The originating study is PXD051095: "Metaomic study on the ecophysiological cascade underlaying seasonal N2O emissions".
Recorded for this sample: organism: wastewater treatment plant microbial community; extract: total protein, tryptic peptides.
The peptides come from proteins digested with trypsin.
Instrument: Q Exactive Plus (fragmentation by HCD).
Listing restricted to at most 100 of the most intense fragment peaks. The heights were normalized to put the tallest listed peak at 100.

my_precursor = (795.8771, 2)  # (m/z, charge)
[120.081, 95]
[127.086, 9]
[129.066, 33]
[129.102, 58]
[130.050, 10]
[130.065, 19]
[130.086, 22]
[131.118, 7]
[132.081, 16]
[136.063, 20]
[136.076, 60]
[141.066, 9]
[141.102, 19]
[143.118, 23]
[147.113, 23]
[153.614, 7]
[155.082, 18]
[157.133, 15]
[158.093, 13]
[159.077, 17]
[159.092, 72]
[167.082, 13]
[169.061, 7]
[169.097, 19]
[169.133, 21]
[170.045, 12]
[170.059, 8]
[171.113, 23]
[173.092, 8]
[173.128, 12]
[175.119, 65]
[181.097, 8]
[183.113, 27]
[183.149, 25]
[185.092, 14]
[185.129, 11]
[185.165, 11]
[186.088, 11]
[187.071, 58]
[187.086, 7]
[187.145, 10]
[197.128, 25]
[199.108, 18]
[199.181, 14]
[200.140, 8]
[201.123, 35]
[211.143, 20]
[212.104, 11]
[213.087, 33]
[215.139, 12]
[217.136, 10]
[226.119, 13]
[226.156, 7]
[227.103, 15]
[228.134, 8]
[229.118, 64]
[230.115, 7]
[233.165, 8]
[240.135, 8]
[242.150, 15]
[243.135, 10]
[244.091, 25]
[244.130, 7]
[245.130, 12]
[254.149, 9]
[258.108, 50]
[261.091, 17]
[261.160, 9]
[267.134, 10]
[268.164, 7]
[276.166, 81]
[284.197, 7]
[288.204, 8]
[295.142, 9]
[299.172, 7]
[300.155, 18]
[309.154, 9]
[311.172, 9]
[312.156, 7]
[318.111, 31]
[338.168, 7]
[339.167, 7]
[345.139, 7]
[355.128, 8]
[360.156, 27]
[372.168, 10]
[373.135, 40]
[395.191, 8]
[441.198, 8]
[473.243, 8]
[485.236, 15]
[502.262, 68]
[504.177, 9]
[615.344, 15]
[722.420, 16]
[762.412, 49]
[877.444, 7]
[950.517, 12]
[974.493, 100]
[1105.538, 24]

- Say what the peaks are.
  F immonium 120.08 | y1-NH3 158.09 | y1 175.12 | a2 201.12 | b2 229.12 | int. DAG 244.09 | int. AGE 258.11 | y2 276.17 | b3 300.16 | int. GEM 318.11 | b4-H2O 339.17 | int. PDF 360.16 | int. DAGE 373.14 | int. PDFL 473.24 | y4-NH3 485.24 | y4 502.26 | y5 615.34 | y6 762.41 | y7 877.44 | y8 974.49 | y9 1105.54

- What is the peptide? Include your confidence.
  {"IDAGEMPDFLPETR": "99%"}

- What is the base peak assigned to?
  The annotation at m/z 974.493 is y8, which stands for the last 8 residues (PDFLPETR), charge 1+.

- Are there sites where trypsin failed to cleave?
  No missed cleavages.

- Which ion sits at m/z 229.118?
  m/z 229.118 = b2; the first 2 residues (ID), charge 1+.

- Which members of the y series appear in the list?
  y1, y2, y4, y5, y6, y7, y8 and y9.